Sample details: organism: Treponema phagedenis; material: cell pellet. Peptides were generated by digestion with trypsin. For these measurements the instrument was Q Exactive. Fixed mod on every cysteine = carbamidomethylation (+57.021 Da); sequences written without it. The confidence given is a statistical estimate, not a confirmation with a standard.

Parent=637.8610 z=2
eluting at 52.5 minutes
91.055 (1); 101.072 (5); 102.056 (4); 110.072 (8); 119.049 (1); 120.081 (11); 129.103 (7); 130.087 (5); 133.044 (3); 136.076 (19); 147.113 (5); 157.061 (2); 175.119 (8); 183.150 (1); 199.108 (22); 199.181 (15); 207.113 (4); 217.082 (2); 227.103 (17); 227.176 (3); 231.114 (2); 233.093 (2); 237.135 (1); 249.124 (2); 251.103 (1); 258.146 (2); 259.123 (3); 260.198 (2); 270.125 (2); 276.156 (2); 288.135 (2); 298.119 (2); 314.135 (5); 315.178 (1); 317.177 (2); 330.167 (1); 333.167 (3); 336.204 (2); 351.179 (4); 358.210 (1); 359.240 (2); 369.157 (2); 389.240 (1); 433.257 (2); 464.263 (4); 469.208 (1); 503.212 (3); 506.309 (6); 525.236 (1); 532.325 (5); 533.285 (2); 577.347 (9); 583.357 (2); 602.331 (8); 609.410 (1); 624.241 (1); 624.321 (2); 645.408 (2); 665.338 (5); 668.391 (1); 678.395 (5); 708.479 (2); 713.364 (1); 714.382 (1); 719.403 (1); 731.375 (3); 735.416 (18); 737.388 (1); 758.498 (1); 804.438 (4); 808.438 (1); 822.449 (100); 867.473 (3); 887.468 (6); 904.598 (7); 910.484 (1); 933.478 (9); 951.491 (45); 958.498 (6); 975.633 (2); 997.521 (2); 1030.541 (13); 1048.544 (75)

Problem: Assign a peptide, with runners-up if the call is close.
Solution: LLPESGTAFALR [0.99]

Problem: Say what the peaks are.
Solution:
immonium E: 102.056
immonium F: 120.081
y1: 175.119
internal PE-CO: 199.108
a2: 199.181
internal ES: 217.082
internal PE: 227.103
b2: 227.176
internal PES: 314.135
y3: 359.240
y4: 506.309
y5: 577.347
y6: 678.395
y7: 735.416
y8-H2O: 804.438
y8: 822.449
y9-H2O: 933.478
y9: 951.491
y10-H2O: 1030.541
y10: 1048.544

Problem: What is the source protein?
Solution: Uncharacterized protein (TPHV1_20008, A0A0B7GXX7, Treponema phagedenis), residues 149 to 160 (other genes whose proteins hold it: 1).

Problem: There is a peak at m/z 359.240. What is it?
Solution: You are looking at y3 at m/z 359.240, which corresponds to the last 3 residues (ALR), charge 1+.

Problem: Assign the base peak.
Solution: The annotation at m/z 822.449 is y8, which stands for the last 8 residues (SGTAFALR), charge 1+.